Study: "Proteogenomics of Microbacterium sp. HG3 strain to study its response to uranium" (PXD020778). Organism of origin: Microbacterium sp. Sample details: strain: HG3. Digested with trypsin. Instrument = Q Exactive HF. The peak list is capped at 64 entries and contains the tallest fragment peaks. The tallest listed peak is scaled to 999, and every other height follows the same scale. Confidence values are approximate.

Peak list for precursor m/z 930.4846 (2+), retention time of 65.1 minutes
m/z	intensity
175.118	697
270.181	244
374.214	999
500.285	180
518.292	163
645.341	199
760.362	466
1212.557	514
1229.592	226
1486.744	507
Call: IGVITFPGSLDDRDAQR
P(correct): 0.90
PTMs: none; Theoretical neutral mass: 1858.9537 Da; Precursor error: +0.5 ppm; Matched intensity: 92%
Explained peaks: 374.214 y3, 175.118 y1, 1212.557 y11-NH3, 1486.744 b14, 760.362 y6, 270.181 b3, 1229.592 y11, 645.341 y5